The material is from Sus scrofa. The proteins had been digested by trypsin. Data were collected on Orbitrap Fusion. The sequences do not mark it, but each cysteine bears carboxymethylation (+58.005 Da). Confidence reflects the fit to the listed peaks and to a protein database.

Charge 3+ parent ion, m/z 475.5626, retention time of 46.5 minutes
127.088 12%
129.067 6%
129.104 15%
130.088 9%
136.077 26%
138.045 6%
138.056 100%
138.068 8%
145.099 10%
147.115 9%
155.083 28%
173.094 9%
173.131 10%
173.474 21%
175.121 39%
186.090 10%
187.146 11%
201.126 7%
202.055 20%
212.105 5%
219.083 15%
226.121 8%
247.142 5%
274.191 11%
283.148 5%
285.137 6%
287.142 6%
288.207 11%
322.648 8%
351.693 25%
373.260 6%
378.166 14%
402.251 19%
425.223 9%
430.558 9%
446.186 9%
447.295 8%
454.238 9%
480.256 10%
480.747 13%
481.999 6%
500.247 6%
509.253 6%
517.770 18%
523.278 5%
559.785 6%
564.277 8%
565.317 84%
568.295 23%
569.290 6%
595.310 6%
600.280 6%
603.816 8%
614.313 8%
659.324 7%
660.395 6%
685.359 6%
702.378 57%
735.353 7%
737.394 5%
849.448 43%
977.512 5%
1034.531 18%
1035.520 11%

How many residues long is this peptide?
Residues: 12.

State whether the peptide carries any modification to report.
Yes, the peptide bears oxidation on M2.

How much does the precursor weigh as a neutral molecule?
The m/z less the proton mass (1.00728), all multiplied by 3, is 1423.666 Da.

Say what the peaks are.
y1 = 175.121, y2 = 288.207, y3 = 402.251, y4 = 565.317, y5 = 702.378, y5^2 = 351.693, y6 = 849.448, y7 = 977.512, y8 = 1034.531, y8^2 = 517.770, y9^2 = 568.295, y10^2 = 603.816, b2 = 219.083, y7-NH3^2 = 480.747, y8-NH3^2 = 509.253, y9-NH3^2 = 559.785, b2-CH4SO = 155.083, b3-CH4SO = 226.121, b7-CH4SO = 659.324, parent-CH4SO^3 = 454.238, int(AT-CO) = 145.099, int(AT) = 173.094, int(GQ) = 186.090, int(FH) = 285.137, int(TGQ) = 287.142, Y immonium = 136.077

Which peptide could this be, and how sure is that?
{"AM[Oxidation]ATGQFHYNLR": "confident"}

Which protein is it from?
Collagen alpha-5(VI) chain (A0A8D1ZXX8), residues 176 to 187; number of other genes with the same peptide: 4.

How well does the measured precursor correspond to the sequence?
The m/z calculates to 475.5628, so the error is -0.5 ppm.

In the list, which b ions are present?
b2.

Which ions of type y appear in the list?
y1, y2, y3, y4, y5, y6, y7, y8, y9 and y10.